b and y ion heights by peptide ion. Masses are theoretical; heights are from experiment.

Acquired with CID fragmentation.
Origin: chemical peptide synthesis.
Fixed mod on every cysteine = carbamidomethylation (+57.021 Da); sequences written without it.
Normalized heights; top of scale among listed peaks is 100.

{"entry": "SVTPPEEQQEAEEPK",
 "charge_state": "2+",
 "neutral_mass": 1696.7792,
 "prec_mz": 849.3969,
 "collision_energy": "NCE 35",
 "mz": [657.296, 705.823, 756.347, 1313.586, 1410.638, 1454.628],
 "intensity": [1, 100, 25, 2, 4, 1],
 "ann": ["y11++", "y12++", "y13++", "y11", "y12", "b13"]}

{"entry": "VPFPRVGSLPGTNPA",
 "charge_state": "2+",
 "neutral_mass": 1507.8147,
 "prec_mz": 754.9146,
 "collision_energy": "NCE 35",
 "mz": [301.151, 344.197, 459.220, 525.808, 554.319, 556.273, 583.320, 597.351, 604.843, 656.854, 661.864, 669.357, 696.419, 705.380, 710.391, 813.410, 840.473, 912.479, 953.557, 1050.609, 1068.580, 1107.631, 1165.632, 1208.679, 1312.701, 1322.722],
 "intensity": [3, 4, 2, 2, 6, 71, 15, 7, 5, 16, 67, 7, 22, 28, 63, 2, 7, 4, 100, 3, 1, 3, 16, 14, 5, 36],
 "ann": ["y3", "b3", "y5", "b10++", "b11++", "y6", "y12++", "b5", "b12++", "y13++", "b13++", "y7", "b6", "y14++", "b14++", "y9", "b8", "y10", "b9", "b10", "y11", "b11", "y12", "b12", "y13", "b13"]}

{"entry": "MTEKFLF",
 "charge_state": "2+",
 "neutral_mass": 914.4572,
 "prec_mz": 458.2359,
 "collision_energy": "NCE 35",
 "mz": [166.086, 233.095, 279.170, 362.138, 375.696, 392.716, 426.239, 490.233, 554.334, 637.301, 683.376, 750.385, 784.424],
 "intensity": [47, 36, 8, 24, 10, 5, 5, 5, 12, 11, 100, 99, 72],
 "ann": ["y1", "b2", "y2", "b3", "b6++", "y6++", "y3", "b4", "y4", "b5", "y5", "b6", "y6"]}

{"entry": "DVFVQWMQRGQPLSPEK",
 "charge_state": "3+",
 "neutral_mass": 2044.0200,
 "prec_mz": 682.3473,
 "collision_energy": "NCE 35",
 "mz": [215.103, 335.692, 362.171, 373.208, 460.240, 461.239, 506.283, 570.312, 573.324, 589.298, 595.792, 624.303, 635.832, 670.377, 688.332, 728.872, 736.859, 775.377, 793.401, 798.436, 836.917, 842.435, 855.457, 885.443, 906.418, 915.970, 949.965, 1034.476, 1375.658],
 "intensity": [3, 7, 11, 7, 7, 11, 13, 13, 4, 6, 13, 10, 8, 43, 3, 27, 2, 7, 60, 3, 14, 29, 8, 1, 6, 100, 3, 4, 3],
 "ann": ["b2", "y6++", "b3", "y3", "y4", "b4", "y9++", "y10++", "y5", "b5", "b9++", "b10++", "y11++", "y6", "b11++", "y12++", "b12++", "b6", "b13++", "y7", "b14++", "y14++", "y8", "b15++", "b7", "y15++", "b16++", "b8", "b11"]}

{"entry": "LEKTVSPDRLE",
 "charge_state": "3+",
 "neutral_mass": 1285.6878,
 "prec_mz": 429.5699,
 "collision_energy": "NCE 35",
 "mz": [148.060, 243.134, 261.145, 286.176, 315.166, 329.692, 358.682, 371.229, 378.219, 408.217, 417.246, 458.740, 472.277, 513.783, 522.788, 532.273, 570.325, 571.345, 587.309, 629.325, 658.377, 716.357],
 "intensity": [4, 9, 2, 1, 100, 14, 23, 36, 3, 10, 10, 2, 1, 9, 37, 10, 17, 9, 20, 46, 16, 4],
 "ann": ["y1", "b2", "y2", "b5++", "y5++", "b6++", "y6++", "b3", "b7++", "y7++", "y3", "y8++", "b4", "b9++", "y9++", "y4", "b10++", "b5", "y10++", "y5", "b6", "y6"]}

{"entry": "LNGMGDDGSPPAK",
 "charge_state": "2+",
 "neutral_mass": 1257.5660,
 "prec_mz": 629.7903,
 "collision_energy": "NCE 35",
 "mz": [228.134, 285.156, 315.203, 412.255, 416.196, 473.218, 487.716, 499.287, 516.227, 556.309, 573.248, 588.245, 671.336, 703.272, 786.363, 843.384, 847.325, 944.378, 974.425, 1031.446, 1112.468, 1145.489],
 "intensity": [13, 16, 9, 93, 6, 3, 3, 11, 14, 27, 19, 6, 20, 7, 16, 100, 21, 1, 17, 64, 6, 1],
 "ann": ["b2", "b3", "y3", "y4", "b4", "b5", "y10++", "y5", "y11++", "y6", "y12++", "b6", "y7", "b7", "y8", "y9", "b9", "b10", "y10", "y11", "b12", "y12"]}

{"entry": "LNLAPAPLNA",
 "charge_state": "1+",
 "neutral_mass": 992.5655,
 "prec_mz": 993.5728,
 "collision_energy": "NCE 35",
 "mz": [412.255, 414.235, 485.272, 580.345, 582.325, 653.362, 766.446, 790.482, 904.525],
 "intensity": [3, 29, 2, 12, 100, 17, 4, 6, 10],
 "ann": ["b4", "y4", "y5", "b6", "y6", "y7", "y8", "b8", "b9"]}

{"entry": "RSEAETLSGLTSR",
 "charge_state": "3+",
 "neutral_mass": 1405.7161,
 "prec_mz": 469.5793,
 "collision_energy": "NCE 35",
 "mz": [175.119, 238.645, 244.140, 262.151, 310.672, 337.659, 363.199, 367.214, 373.183, 394.201, 417.738, 437.717, 444.220, 476.283, 517.777, 522.770, 533.304, 573.263, 616.810, 620.336, 625.815, 674.310, 733.420, 787.394, 874.427, 931.448],
 "intensity": [4, 2, 1, 17, 25, 6, 38, 6, 4, 40, 8, 100, 2, 19, 4, 35, 55, 50, 6, 62, 6, 17, 2, 17, 2, 5],
 "ann": ["y1", "y4++", "b2", "y2", "y6++", "b6++", "y3", "y7++", "b3", "b7++", "y8++", "b8++", "b4", "y4", "y10++", "b10++", "y5", "b5", "b12++", "y6", "y12++", "b6", "y7", "b7", "b8", "b9"]}